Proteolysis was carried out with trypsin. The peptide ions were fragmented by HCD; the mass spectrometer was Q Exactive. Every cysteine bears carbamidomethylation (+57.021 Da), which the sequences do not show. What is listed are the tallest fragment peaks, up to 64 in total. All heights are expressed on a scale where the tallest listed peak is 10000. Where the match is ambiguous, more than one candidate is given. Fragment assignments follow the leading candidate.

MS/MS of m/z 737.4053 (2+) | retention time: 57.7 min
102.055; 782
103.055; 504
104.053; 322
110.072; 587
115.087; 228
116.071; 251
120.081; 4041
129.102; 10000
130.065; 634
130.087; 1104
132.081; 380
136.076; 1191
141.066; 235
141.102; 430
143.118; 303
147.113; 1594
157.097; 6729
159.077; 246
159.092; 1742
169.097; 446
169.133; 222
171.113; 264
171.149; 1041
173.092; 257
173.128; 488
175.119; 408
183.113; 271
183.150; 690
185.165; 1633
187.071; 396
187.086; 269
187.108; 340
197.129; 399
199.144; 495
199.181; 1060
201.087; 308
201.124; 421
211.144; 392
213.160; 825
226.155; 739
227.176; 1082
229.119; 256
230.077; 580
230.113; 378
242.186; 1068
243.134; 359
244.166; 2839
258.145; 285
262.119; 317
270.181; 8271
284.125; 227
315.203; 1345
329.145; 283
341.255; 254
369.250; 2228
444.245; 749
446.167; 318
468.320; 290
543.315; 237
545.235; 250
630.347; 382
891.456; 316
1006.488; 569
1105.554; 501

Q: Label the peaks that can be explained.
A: [(147.113, "y1 +K"), (244.166, "y2 +P"), (315.203, "y3 +A"), (444.245, "y4 +E"), (543.315, "y5 +V"), (630.347, "y6 +S"), (891.456, "y8 +NF"), (1006.488, "y9 +D"), (1105.554, "y10 +V"), (157.097, "b1 +[+43.0058]-L"), (270.181, "b2 +I"), (369.250, "b3 +V"), (468.320, "b4 +V"), (130.087, "y1-NH3"), (226.155, "y2-H2O"), (129.102, "a1"), (242.186, "a2"), (341.255, "a3"), (141.102, "int. AP-CO"), (169.097, "int. AP"), (171.149, "int. VV-CO"), (173.092, "int. EA-CO"), (185.165, "int. IV-CO"), (187.108, "int. SV"), (199.144, "int. VV"), (201.087, "int. EA"), (201.124, "int. VE-CO"), (213.160, "int. IV"), (229.119, "int. VE"), (230.077, "int. DN"), (262.119, "int. NF"), (329.145, "int. VDN"), (102.055, "imm E"), (120.081, "imm F")]

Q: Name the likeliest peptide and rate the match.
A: [+43.0058]-LIVVDNFSVEAPK
Confidence: 0.90

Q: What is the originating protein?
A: Large ribosomal subunit protein uL4 (rplD, A0A191W6J6), residues 117 to 129.

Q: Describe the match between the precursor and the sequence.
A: Calculated m/z: 737.4010; error: +5.8 ppm.

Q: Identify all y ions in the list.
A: y1, y2, y3, y4, y5, y6, y8, y9 and y10.